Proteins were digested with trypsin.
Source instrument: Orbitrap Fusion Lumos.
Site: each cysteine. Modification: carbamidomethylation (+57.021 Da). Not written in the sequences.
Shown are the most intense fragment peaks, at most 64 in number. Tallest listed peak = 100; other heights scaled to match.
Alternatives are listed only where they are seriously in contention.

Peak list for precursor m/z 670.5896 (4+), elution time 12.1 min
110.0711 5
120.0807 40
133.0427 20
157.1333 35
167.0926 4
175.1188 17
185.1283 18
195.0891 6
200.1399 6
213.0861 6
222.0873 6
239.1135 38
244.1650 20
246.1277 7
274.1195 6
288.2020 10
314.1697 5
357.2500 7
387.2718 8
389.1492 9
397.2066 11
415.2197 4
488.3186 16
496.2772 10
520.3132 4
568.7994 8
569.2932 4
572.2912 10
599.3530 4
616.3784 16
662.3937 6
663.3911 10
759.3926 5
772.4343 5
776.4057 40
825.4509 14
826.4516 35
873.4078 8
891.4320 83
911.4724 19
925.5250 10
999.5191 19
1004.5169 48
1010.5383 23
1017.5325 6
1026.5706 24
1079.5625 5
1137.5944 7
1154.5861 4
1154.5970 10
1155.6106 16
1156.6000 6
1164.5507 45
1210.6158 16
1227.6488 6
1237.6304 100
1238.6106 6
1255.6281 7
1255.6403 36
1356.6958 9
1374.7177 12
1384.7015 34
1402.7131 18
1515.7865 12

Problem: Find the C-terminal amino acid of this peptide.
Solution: Arginine [R].

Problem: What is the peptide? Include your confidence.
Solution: THPVHPELVSGTFLCLDCQTVIR
Probability correct: 99%

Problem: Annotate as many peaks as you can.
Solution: 110.0711 imm. H, 120.0807 imm. F, 133.0427 imm. C(cam), 175.1188 y1, 239.1135 b2, 246.1277 LC-CO internal, 274.1195 LC internal, 288.2020 y2, 387.2718 y3, 389.1492 CLD internal, 488.3186 y4, 568.7994 b11-H2O(2+), 572.2912 b5, 599.3530 y5-NH3, 616.3784 y5, 776.4057 y6, 891.4320 y7, 911.4724 b8, 1004.5169 y8, 1010.5383 b9, 1079.5625 b10-H2O, 1154.5970 b11, 1164.5507 y9, 1227.6488 a12, 1237.6304 b12-H2O, 1255.6403 b12, 1374.7177 a13, 1384.7015 b13-H2O, 1402.7131 b13, 1515.7865 b14
Probably co-isolated: AIETVYAAYLPK, 2+, precursor 669.87. Ions: 185.1283 b2, 244.1650 y2, 314.1697 b3, 357.2500 y3, 415.2197 b4, 520.3132 y4, 825.4509 y7